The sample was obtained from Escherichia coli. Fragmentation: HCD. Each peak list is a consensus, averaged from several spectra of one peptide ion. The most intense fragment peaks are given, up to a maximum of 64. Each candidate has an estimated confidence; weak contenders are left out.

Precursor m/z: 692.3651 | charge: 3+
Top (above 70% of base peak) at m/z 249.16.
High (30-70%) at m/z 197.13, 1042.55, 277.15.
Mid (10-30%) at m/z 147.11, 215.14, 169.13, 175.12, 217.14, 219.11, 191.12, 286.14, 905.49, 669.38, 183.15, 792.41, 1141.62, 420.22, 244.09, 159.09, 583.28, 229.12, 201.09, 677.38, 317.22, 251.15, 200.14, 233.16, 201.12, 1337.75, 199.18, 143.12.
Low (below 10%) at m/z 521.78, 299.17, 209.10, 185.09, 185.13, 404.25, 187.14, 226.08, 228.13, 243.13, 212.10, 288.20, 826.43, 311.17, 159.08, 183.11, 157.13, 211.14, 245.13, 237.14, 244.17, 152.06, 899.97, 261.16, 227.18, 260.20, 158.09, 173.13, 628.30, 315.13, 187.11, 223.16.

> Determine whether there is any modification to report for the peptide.
No, none.

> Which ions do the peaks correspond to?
[(147.11, "y1+"), (260.20, "y2+"), (317.22, "y3+"), (404.25, "y4+"), (677.38, "y7+"), (792.41, "y8+"), (905.49, "y9+"), (1042.55, "y10+"), (521.78, "y10++"), (1141.62, "y11+"), (1337.75, "y13+"), (669.38, "y13++"), (826.43, "y16++"), (899.97, "y17++"), (277.15, "b2+"), (249.16, "a2+"), (311.17, "NPV internal"), (315.13, "AEN internal")]

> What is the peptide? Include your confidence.
1. YLFAENPVVHLDTATSGIK, probability 0.99

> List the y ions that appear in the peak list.
y1, y2, y3, y4, y7, y8, y9, y10, y11, y13, y16 and y17.